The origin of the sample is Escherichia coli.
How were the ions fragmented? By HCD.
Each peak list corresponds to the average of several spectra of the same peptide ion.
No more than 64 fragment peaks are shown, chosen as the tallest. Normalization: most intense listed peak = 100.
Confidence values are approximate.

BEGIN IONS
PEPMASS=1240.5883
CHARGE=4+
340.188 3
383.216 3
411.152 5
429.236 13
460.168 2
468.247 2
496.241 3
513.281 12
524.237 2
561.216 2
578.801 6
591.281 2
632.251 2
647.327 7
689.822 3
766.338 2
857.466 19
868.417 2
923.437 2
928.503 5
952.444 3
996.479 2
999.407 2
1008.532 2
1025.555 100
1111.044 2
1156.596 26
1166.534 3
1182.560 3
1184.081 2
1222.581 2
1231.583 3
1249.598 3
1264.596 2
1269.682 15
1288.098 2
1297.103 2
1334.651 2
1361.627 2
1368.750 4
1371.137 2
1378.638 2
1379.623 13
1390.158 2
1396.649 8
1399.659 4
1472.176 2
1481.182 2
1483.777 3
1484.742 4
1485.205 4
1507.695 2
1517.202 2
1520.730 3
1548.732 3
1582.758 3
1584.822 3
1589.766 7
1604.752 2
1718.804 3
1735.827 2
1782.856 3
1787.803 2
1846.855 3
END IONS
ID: QSPDINQGVDRADPLEQGAGDQGLMFGYATNETDVLMPAPITYAHR
How sure: 0.90
Competing matches: none
Chemical formula: C213H328N60O73S2 | Share of listed intensity explained: 87% | Cleavages seen: 17 of 45 | Source protein: S-adenosylmethionine synthase (metK, P0A817) | Position in protein: 99-144 | Taxon: Escherichia coli
Peaks accounted for: int. PLE at 340.188; y3+ at 383.216; b4-NH3+ at 411.152; y7++ at 429.236; int. NETD at 460.168; int. PLEQ at 468.247; y9++ at 513.281; b5-NH3+ at 524.237; y10++ at 578.801; y5+ at 647.327; b13-H2O++ at 689.822; b7-NH3+ at 766.338; y7+ at 857.466; b16++ at 868.417; b17-H2O++ at 923.437; y8+ at 928.503; b18-NH3++ at 952.444; b19++ at 996.479; y9-NH3+ at 1008.532; y9+ at 1025.555; y10+ at 1156.596; b23-NH3++ at 1166.534; y21++ at 1184.081; b24-H2O++ at 1222.581; b24++ at 1231.583; y22++ at 1249.598; b12-NH3+ at 1264.596; y11+ at 1269.682; b25-H2O++ at 1288.098; b25++ at 1297.103; y24++ at 1334.651; b26-H2O++ at 1361.627; y12+ at 1368.750; b13-H2O+ at 1378.638; b13-NH3+ at 1379.623; b13+ at 1396.649; b28-NH3++ at 1472.176; y13+ at 1483.777; b29-NH3++ at 1507.695; y29++ at 1548.732; y14+ at 1584.822; b15-NH3+ at 1589.766; b16-NH3+ at 1718.804; b16+ at 1735.827; b34-NH3++ at 1787.803; b17-NH3+ at 1846.855